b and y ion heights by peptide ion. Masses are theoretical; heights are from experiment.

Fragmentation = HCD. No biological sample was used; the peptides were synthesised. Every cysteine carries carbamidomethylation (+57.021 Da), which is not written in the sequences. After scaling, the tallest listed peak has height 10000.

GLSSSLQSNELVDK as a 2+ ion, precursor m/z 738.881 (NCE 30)
• 804.410 [10000] <y7>
• 932.468 [8311] <y8>
• 262.140 [7349] <y2>
• 171.113 [6079] <b2>
• 1045.552 [4915] <y9>
• 1132.584 [4441] <y10>
• 361.208 [3757] <y3>
• 258.145 [3450] <b3>
• 1306.649 [2996] <y12>
• 147.113 [2554] <y1>
• 1219.616 [2321] <y11>
• 474.292 [2206] <y4>
• 717.378 [2052] <y6>
• 603.335 [1335] <y5>
• 523.280 [852] <y9^2+>
• 432.209 [851] <b5>
• 673.352 [698] <b7>
• 545.293 [616] <b6>
• 466.738 [553] <y8^2+>
• 1116.553 [463] <b11>
• 345.177 [384] <b4>
• 610.312 [367] <y11^2+>
• 653.828 [365] <y12^2+>

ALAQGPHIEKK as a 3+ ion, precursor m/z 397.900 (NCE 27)
• 504.285 [10000] <y9^2+>
• 808.468 [2087] <y7>
• 185.128 [1838] <b2>
• 560.827 [1521] <y10^2+>
• 404.737 [1388] <y7^2+>
• 275.208 [1071] <y2>
• 147.113 [974] <y1>
• 468.767 [674] <y8^2+>
• 751.446 [481] <y6>
• 517.334 [342] <y4>
• 404.250 [284] <y3>
• 376.227 [233] <y6^2+>
• 654.393 [188] <y5>
• 327.700 [177] <y5^2+>
• 256.166 [122] <b3>
• 936.526 [89] <y8>

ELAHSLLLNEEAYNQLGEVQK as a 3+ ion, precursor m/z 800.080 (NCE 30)
• 560.304 [10000] <y5>
• 915.489 [7202] <y8>
• 673.388 [6416] <y6>
• 1078.553 [6348] <y9>
• 764.430 [5498] <b7>
• 801.446 [5459] <y7>
• 147.113 [4585] <y1>
• 877.514 [4102] <b8>
• 1149.590 [3137] <y10>
• 651.346 [3013] <b6>
• 275.171 [2671] <y2>
• 374.240 [2305] <y3>
• 560.803 [2170] <b10^2+>
• 503.282 [1852] <y4>
• 1249.642 [1755] <b11>
• 991.557 [1599] <b9>
• 496.282 [1521] <b9^2+>
• 625.325 [1486] <b11^2+>
• 1120.600 [1411] <b10>
• 243.134 [1327] <b2>
• 226.119 [1138] <b4^2+>

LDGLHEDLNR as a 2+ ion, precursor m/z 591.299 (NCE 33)
• 392.191 [10000] <y6^2+>
• 477.244 [8408] <y8^2+>
• 175.119 [7397] <y1>
• 534.757 [5591] <y9^2+>
• 783.374 [5181] <y6>
• 646.315 [5034] <y5>
• 286.140 [3542] <b3>
• 229.118 [2788] <b2>
• 402.246 [2651] <y3>
• 517.273 [1965] <y4>
• 536.283 [1740] <b5>
• 665.325 [1576] <b6>
• 289.162 [1147] <y2>
• 448.733 [1003] <y7^2+>
• 953.480 [963] <y8>
• 1068.507 [842] <y9>
• 1007.479 [782] <b9>
• 447.222 [410] <b8^2+>

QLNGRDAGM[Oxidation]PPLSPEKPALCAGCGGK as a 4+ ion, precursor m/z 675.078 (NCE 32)
• 580.292 [10000] <y17^3+>
• 869.934 [6562] <y17^2+>
• 959.436 [6289] <b9>
• 990.450 [4568] <y10>
• 821.408 [4045] <y16^2+>
• 812.401 [3867] <b8>
• 716.340 [3674] <y14^2+>
• 672.824 [3018] <y13^2+>
• 495.728 [1674] <y10^2+>
• 709.276 [1647] <y7>
• 549.245 [1559] <y6>
• 772.882 [1398] <y15^2+>
• 547.941 [1292] <y16^3+>
• 478.208 [1228] <y5>
• 147.113 [1226] <y1>
• 819.388 [1064] <y24^3+>
• 242.150 [1010] <b2>
• 577.275 [978] <b11^2+>
• 559.776 [913] <y11^2+>
• 893.397 [879] <y9>
• 480.222 [847] <b9^2+>
• 1344.640 [813] <y13>
• 684.342 [804] <b6>
• 755.379 [729] <b7>
• 261.156 [696] <y3>
• 204.134 [627] <y2>
• 528.748 [595] <b10^2+>
• 781.373 [488] <y23^3+>
• 421.186 [455] <y4>
• 629.304 [454] <y18^3+>

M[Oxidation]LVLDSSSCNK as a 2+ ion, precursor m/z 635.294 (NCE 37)
• 261.127 [10000] <b2>
• 360.195 [8496] <b3>
• 147.113 [5210] <y1>
• 910.393 [5103] <y8>
• 682.282 [3552] <y6>
• 595.250 [2318] <y5>
• 261.156 [2181] <y2>
• 797.309 [1949] <y7>
• 508.218 [1857] <y4>
• 1009.462 [1776] <y9>
• 421.186 [1644] <y3>